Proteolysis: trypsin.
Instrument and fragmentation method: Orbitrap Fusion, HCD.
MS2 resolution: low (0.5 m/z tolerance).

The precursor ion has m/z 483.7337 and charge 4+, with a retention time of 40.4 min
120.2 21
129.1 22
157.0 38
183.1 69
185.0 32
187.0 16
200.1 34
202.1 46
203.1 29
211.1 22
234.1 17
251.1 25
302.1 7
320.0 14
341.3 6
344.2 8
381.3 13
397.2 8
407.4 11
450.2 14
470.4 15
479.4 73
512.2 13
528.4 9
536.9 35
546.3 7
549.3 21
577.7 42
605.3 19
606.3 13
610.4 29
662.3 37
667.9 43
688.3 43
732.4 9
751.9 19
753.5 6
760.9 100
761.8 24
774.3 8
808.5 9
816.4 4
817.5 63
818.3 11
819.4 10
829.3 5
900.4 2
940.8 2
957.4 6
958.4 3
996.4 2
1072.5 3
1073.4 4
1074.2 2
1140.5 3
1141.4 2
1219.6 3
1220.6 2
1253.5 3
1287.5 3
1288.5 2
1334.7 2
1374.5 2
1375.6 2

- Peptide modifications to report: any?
  No modification to report.

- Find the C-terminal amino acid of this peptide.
  Lysine, i.e. K.

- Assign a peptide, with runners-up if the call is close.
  {"SNPLGEDFDYRKEFSK": "99%"}

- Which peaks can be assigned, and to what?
  120.2 imm(F); 129.1 y1-H2O; 185.0 b2-NH3; 202.1 b2; 234.1 y2; 320.0 y5^2+; 381.3 y3; 407.4 y9^3+; 536.9 y8^2+; 577.7 y14^3+; 610.4 y9^2+; 667.9 y10^2+; 732.4 y11^2+; 751.9 y12-H2O^2+; 760.9 y12^2+; 808.5 y13-H2O^2+; 817.5 y13^2+; 1072.5 y8; 1219.6 y9; 1220.6 y9 isotope; 1334.7 y10

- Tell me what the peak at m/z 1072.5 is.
  Peak at m/z 1072.5, assigned y8: the last 8 residues (DYRKEFSK), charge 1+.

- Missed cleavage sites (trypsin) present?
  2 missed, following R11 and K12.

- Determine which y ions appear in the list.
  y2, y3, y5, y8, y9, y10, y11, y12, y13 and y14.